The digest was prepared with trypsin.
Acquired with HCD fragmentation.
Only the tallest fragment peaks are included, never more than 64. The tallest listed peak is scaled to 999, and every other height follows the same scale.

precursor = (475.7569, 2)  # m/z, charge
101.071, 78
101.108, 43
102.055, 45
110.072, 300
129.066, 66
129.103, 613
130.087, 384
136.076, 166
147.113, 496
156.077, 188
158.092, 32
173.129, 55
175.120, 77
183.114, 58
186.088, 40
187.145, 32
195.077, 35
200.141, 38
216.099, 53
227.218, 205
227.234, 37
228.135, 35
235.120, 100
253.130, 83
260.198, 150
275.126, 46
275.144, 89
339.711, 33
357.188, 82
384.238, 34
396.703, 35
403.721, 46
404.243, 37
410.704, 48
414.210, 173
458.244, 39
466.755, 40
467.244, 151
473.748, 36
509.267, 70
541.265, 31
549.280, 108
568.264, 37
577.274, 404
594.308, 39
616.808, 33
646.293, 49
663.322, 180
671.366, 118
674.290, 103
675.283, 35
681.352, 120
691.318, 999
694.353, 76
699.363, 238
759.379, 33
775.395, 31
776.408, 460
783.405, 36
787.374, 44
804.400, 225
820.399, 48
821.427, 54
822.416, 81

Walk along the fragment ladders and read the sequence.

The precursor at m/z 475.7569, charge 2+, has a neutral mass of 949.499 Da.

Beginning at a proton (1.007), read the b ions from the N-terminus:
b? 357.188: +356.181 = a stretch that the mass alone does not identify
b? 414.210: +57.022 = G
b? 577.274: +163.064 = Y
b? 691.318: +114.044 = N
b? 804.400: +113.082 = L/I
Final b -> MH+ less water: 128.10 = K

That gives {356.181}GYNLK; these steps do not settle the rest. Read L as L or I.

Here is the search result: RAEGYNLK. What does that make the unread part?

The gap of 356.181 is RAE, calculated 356.181.
Calculated mass 949.498 Da; observed 949.499 Da.

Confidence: 0.95
Explained peaks:
101.108 immonium K
102.055 immonium E
129.103 y(1)-H2O
130.087 y(1)-NH3
136.076 immonium Y
147.113 y(1)
200.141 int(NL-CO)
228.135 int(NL)
260.198 y(2)
357.188 b(3)
414.210 b(4)
466.755 parent-H2O^2
467.244 parent-NH3^2
549.280 a(5)
577.274 b(5)
663.322 a(6)
674.290 b(6)-NH3
691.318 b(6)
776.408 a(7)
787.374 b(7)-NH3
804.400 b(7)